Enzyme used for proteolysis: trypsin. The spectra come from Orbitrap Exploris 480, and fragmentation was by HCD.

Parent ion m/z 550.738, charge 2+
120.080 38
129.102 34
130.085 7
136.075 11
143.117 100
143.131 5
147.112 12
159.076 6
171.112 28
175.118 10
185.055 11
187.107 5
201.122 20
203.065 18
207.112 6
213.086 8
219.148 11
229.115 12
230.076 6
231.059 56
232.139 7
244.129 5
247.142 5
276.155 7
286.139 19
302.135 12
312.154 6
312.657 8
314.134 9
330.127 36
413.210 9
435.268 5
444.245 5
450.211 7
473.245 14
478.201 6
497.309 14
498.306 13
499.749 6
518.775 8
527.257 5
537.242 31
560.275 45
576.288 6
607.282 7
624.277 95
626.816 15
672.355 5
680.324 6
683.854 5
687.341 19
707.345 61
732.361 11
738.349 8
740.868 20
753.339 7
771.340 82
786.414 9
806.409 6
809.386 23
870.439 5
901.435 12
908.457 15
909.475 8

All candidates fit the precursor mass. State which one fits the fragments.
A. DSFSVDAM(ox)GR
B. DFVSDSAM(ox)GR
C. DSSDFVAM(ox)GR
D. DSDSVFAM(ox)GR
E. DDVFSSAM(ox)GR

E, i.e. DDVFSSAM(ox)GR. Matches (b and y ions) = 4 for A, 4 for B, 4 for C, 4 for D and 8 for E.

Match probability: 0.99
Peak identities:
y1: 175.118
y2: 232.139
y4: 450.211
y5: 537.242
y6: 624.277
y7: 771.340
b2: 231.059
b3: 330.127
y5-CH4SO: 473.245
y6-CH4SO: 560.275
y7-CH4SO: 707.345
y7-H2O: 753.339
y8-CH4SO: 806.409
a2: 203.065
a3: 302.135
imm. F: 120.080